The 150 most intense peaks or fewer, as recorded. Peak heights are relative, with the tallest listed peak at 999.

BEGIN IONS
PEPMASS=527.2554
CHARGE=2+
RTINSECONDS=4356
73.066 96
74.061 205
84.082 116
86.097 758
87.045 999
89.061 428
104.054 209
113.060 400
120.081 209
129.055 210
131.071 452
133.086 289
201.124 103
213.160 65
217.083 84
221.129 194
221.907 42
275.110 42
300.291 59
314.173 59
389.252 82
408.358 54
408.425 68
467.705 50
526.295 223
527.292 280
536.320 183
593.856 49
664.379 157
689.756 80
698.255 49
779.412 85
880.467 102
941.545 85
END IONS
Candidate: (+42.01)-MTDQFTIR (confidence 99%)
Chemical formula: C45H72N12O15S
Share of listed intensity explained: 31%
Backbone bonds with an ion: 5 of 7
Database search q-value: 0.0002
Precursor neutral mass: 1052.496 Da
Order taken from the database: T6-R8
Explained peaks:
86.097,imm L/I
104.054,imm M
120.081,imm F
74.061,imm T
536.320,y4
664.379,y5
880.467,y7
779.412,y6
389.252,y3
275.110,b2

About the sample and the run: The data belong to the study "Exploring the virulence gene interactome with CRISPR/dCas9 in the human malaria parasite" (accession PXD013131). This sample is of Plasmodium falciparum 3D7 origin. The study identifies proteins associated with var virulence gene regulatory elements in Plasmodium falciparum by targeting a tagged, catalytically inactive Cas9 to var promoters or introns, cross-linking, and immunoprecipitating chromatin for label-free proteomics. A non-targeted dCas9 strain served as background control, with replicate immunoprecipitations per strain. Peptides were produced with trypsin as the protease. Fragment spectra were generated by HCD and measured on Q Exactive HF-X.